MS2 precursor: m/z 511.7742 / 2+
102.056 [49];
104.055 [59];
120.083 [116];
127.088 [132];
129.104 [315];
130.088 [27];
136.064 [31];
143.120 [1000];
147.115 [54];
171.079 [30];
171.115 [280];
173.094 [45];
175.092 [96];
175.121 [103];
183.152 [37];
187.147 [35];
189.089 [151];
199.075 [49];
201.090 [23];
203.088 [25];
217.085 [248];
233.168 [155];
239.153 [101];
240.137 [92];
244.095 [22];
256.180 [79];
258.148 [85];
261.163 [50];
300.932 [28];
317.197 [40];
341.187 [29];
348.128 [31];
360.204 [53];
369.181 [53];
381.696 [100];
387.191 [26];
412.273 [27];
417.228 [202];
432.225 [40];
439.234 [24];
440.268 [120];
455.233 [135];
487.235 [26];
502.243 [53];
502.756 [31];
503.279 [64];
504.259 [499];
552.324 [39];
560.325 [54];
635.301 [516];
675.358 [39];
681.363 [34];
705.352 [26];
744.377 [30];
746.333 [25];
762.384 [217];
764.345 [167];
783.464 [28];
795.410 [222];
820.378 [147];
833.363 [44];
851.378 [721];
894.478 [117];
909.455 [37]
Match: LFSDKDAAR
Certainty: 0.90
PTMs: none
Share of listed intensity explained: 15%
Backbone bonds with an ion: 7 of 8
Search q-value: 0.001
Measured neutral mass: 1021.534 Da
Stretches of unproven order: none
Marked peaks: Imm-F 120.083, y1 175.121, a2 233.168, b2 261.163, y3 317.197, y7^2 381.696, y4 432.225, y8^2 455.233, y5 560.325, y6 675.358, y7-18 744.377, y7 762.384, y8 909.455

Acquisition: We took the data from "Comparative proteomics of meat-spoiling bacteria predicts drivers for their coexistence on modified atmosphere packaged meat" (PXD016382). Enzyme used for proteolysis: trypsin. The measurements used Q Exactive HF-X as the mass spectrometer and HCD for fragmentation.